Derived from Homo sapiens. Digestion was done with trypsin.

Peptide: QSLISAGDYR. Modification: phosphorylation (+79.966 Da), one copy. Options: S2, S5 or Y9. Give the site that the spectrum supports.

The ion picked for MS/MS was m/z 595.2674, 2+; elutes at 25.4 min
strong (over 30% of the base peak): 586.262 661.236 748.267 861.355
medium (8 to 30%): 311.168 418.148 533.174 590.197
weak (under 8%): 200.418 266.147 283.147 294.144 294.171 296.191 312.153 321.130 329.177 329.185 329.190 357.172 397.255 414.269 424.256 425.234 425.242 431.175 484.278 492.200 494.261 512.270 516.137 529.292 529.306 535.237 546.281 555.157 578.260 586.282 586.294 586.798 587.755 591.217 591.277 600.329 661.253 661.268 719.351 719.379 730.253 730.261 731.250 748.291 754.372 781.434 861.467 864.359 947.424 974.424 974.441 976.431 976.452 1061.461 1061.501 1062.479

The answer is Y9, corresponding to QSLISAGDY(+79.97)R. The signal assigned to y(2) at 418.148, y(4) at 590.197 and y(5) at 661.236 is compatible with Y9 and not with S5. The signal assigned to y(5) at 661.236, y(6) at 748.267 and y(7) at 861.355 is compatible with Y9 and not with S2.

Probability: 99%
Fragment ions: 748.267: y(6), 586.262: precursor-H2O 2+, 861.355: y(7), 661.236: y(5), 590.197: y(4), 418.148: y(2), 533.174: y(3), 311.168: b(3)-H2O, 512.270: b(5)-NH3, 974.441: y(8), 731.250: y(6)-NH3, 754.372: b(8)-H2O, 425.242: b(4)-NH3, 424.256: b(4)-H2O, 312.153: b(3)-NH3, 730.253: y(6)-H2O, 329.185: b(3), 529.292: b(5), 1061.461: y(9), 600.329: b(6), 431.175: y(7) 2+, 546.281: precursor-H3PO4 2+